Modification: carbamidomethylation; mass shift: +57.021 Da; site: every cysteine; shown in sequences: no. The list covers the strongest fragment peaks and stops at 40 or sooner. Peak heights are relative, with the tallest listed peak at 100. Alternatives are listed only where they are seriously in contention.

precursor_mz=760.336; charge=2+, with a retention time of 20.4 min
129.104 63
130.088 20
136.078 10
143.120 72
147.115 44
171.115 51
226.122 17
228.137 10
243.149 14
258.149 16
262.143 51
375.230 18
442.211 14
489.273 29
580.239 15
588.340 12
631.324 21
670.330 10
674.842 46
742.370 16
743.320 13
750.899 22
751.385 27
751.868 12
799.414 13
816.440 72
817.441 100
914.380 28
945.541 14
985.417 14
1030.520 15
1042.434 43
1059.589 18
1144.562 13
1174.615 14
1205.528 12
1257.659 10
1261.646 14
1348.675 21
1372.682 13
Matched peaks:
* 580.24 = y5
* 914.38 = y8 +GNY
* 985.42 = y9 +A
* 1042.43 = y10 +G
* 171.12 = b2 +IG
* 228.14 = b3 +G
* 143.12 = a2
* 136.08 = Imm-Y
Rank 1: IGGSYGAGNYGMCGR (90%)
Mods: only the fixed ones; Monoisotopic mass: 1518.6344 Da; Intensity explained: 24%; Cleavages seen: 6 of 14; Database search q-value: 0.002; Precursor neutral mass: 1518.657 Da; Peptide ends: one end was not made by the enzyme

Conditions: Derived from Homo sapiens. Experimental condition: strain: HK-2; material: cells. Proteolytic enzyme: trypsin. Mass spectrometer Q Exactive, fragmentation HCD.